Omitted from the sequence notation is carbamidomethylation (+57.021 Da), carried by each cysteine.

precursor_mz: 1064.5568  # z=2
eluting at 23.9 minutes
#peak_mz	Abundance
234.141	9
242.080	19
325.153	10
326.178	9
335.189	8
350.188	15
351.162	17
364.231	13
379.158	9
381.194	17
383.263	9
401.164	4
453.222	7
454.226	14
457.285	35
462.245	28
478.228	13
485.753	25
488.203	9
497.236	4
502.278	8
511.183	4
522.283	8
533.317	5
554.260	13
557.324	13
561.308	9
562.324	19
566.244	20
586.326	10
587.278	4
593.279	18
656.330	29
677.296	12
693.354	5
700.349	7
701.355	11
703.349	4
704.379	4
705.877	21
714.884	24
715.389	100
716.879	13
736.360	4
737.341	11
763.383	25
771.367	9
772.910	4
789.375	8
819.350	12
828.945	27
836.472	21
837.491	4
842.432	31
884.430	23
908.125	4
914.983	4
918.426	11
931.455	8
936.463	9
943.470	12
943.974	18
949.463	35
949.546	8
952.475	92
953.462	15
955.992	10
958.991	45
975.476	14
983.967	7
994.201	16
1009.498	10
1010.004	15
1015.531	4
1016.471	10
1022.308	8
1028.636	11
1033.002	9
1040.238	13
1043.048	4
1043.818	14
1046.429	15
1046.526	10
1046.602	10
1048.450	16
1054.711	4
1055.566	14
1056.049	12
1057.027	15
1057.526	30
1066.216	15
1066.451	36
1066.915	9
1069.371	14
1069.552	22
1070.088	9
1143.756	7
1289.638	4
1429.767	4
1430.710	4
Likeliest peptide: VISGDIDPTSGHIHLEPGKR (confidence 90%)
Modified residues: none
Elemental formula: C92H150N28O30
Calculated monoisotopic mass: 2127.1073 Da
Precursor error: -3.9 ppm
Share of listed intensity explained: 17%
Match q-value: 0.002
Neutral mass: 2127.099 Da
Stretches of unproven order: V1-D5, I6-D7, P8-H12, H14-L15, P17-R20
Peak annotations: 457.285 -> y4 | 949.463 -> y18-H2O++ | 828.945 -> y15++ | 763.383 -> y14-H2O++ | 714.884 -> y13++ | 705.877 -> y13-H2O++ | 836.472 -> y7 | 454.226 -> b5-H2O | 1055.566 -> precursor-H2O++ | 1056.049 -> precursor-NH3++ | 586.326 -> y5 | 949.546 -> y8 | 700.349 -> b7

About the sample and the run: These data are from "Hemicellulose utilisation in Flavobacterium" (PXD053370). The sample was sourced from Flavobacterium sp. F52. The sample: strain: DSM2064 (UW101); material: whole cells; medium: minimal A medium with xyloglucan. Digestion was done with trypsin. Data were collected on Orbitrap Fusion.